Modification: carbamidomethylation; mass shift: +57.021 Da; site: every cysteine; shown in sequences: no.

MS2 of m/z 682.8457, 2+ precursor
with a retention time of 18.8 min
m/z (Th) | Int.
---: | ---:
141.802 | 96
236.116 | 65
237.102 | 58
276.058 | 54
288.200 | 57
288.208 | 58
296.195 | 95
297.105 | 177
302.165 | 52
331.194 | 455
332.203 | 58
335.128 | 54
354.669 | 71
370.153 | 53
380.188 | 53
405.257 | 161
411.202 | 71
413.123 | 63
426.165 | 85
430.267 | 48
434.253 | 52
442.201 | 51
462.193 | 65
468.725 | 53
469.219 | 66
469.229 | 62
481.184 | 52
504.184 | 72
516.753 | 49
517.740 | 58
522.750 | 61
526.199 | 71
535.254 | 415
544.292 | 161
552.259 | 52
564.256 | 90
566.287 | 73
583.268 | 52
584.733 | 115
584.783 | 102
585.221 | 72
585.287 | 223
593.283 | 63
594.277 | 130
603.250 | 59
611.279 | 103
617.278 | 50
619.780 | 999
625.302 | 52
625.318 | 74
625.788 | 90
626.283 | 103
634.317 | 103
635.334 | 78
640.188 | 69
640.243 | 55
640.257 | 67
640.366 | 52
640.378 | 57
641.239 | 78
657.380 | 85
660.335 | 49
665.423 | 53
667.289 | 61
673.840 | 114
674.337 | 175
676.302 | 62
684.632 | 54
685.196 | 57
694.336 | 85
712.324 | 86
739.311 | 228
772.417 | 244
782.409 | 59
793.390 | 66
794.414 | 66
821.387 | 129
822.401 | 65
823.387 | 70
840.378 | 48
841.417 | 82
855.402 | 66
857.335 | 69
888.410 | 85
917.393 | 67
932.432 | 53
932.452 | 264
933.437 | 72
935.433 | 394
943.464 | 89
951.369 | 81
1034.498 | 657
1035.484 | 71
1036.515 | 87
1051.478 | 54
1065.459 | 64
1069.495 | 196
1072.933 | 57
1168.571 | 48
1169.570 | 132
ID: PVVHCDINVPSK [very high]
Molecular formula: C59H97N17O18S; Error: -11.0 ppm; Intensity explained: 37%; Backbone bonds with an ion: 10 of 11; Residues whose order the peaks leave open: S11-K12
Identified fragments: 296.20 is b3 | 331.19 is y3 | 411.20 is b7++ | 413.12 is internal HCD | 430.27 is y4 | 535.25 is y9++ | 566.29 is b10++ | 584.78 is y10++ | 593.28 is b5 | 625.32 is y11-H2O++ | 634.32 is y11++ | 640.37 is y6-NH3 | 657.38 is y6 | 673.84 is precursor-H2O++ | 674.34 is precursor-NH3++ | 772.42 is y7 | 821.39 is b7 | 932.45 is y8 | 935.43 is b8 | 1034.50 is b9 | 1051.48 is y9-H2O | 1069.50 is y9 | 1168.57 is y10

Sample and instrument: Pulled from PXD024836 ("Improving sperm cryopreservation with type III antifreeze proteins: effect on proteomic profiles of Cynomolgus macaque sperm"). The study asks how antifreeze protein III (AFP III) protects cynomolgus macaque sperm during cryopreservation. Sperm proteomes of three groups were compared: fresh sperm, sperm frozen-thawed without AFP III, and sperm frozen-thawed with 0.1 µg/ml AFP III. The enzyme used for digestion was trypsin. The data come from timsTOF Pro.